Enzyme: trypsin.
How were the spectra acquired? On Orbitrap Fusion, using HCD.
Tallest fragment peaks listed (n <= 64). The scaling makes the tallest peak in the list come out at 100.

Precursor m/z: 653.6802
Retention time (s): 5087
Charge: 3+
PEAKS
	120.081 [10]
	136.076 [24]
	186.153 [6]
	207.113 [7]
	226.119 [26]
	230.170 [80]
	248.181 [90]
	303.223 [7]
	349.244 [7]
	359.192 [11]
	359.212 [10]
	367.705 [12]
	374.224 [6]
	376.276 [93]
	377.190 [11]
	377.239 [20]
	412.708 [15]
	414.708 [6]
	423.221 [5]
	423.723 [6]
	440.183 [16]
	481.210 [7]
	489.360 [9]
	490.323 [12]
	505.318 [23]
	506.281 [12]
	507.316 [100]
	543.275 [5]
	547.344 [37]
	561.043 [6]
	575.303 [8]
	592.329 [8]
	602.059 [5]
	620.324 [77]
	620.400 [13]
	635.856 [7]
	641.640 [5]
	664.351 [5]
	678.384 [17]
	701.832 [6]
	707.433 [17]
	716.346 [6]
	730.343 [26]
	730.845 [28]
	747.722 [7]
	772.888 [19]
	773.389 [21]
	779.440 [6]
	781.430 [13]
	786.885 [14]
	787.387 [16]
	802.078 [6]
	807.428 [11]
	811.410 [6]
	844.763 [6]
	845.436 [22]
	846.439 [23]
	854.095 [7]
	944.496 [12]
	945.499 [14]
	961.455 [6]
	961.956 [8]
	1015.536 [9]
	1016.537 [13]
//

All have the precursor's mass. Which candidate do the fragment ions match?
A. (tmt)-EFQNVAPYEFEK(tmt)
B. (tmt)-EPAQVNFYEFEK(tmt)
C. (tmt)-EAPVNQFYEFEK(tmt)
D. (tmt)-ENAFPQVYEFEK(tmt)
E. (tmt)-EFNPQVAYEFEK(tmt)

Choice E ((tmt)-EFNPQVAYEFEK(tmt)).

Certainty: 0.99
Annotated peaks: 376.28 [y(1)]; 505.32 [y(2)]; 781.43 [y(4)]; 359.21 [b(1)]; 506.28 [b(2)]; 620.32 [b(3)]; 845.44 [b(5)]; 944.50 [b(6)]; 1015.54 [b(7)]; 592.33 [a(3)]; 440.18 [int(YEF)]; 120.08 [imm(F)]; 136.08 [imm(Y)]; 230.17 [tag ion]; 846.44 [b(5) 13C]